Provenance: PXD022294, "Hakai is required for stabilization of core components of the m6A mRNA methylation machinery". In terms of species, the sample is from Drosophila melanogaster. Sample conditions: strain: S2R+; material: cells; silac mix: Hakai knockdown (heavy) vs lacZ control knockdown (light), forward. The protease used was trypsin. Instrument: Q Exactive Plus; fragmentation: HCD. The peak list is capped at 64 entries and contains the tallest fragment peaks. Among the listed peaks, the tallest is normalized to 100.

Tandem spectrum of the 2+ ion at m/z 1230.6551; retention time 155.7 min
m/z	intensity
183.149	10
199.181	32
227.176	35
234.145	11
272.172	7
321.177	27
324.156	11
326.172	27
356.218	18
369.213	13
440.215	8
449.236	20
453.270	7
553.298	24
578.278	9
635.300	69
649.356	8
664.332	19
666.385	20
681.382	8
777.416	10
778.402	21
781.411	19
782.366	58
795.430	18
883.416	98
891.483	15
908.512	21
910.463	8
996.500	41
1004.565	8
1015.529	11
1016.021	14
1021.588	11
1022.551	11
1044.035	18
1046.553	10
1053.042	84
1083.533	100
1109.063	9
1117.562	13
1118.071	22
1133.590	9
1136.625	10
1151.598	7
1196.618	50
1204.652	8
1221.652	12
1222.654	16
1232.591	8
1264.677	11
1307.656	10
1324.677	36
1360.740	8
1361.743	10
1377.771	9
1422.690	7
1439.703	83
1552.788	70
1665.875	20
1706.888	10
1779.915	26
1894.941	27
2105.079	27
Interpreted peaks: 234.145 is y(2) +SK, 321.177 is y(3) +S, 449.236 is y(4) +Q, 578.278 is y(5) +E, 635.300 is y(6) +G, 782.366 is y(7) +F, 883.416 is y(8) +T, 996.500 is y(9) +L, 1083.533 is y(10) +S, 1196.618 is y(11) +L, 1324.677 is y(12) +Q, 1439.703 is y(13) +D, 1552.788 is y(14) +L, 1665.875 is y(15) +L, 1779.915 is y(16) +N, 1894.941 is y(17) +D, 2105.079 is y(19) +PI, 1053.042 is y(19)^2+, 1117.562 is y(20)^2+ +E, 227.176 is b(2) +LI, 356.218 is b(3) +E, 453.270 is b(4) +P, 681.382 is b(6) +ID, 795.430 is b(7) +N, 908.512 is b(8) +L, 1021.588 is b(9) +L, 1136.625 is b(10) +D, 1264.677 is b(11) +Q, 1377.771 is b(12) +L, 1307.656 is y(12)-NH3, 1044.035 is y(19)-H2O^2+, 777.416 is b(7)-H2O, 778.402 is b(7)-NH3, 891.483 is b(8)-NH3, 1004.565 is b(9)-NH3, 1360.740 is b(12)-NH3, 199.181 is a(2), 1221.652 is precursor-H2O^2+, 326.172 is int PID, 440.215 is int PIDN, 553.298 is int PIDNL, 666.385 is int PIDNLL, 1118.071 is y(20)^2+ isotope, 1361.743 is b(12)-NH3 isotope
Peptide: LIEPIDNLLDQLSLTFGEQSSK
Confidence: very high
Modified residues: none; Monoisotopic mass: 2459.2795 Da; Bonds covered: 19 of 21; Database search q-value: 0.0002; From protein: RNA-directed DNA polymerase (ORF, Q94885); Position in protein: 240-261; Observed mass: 2459.296 Da; Residues whose order the peaks leave open: S21-K22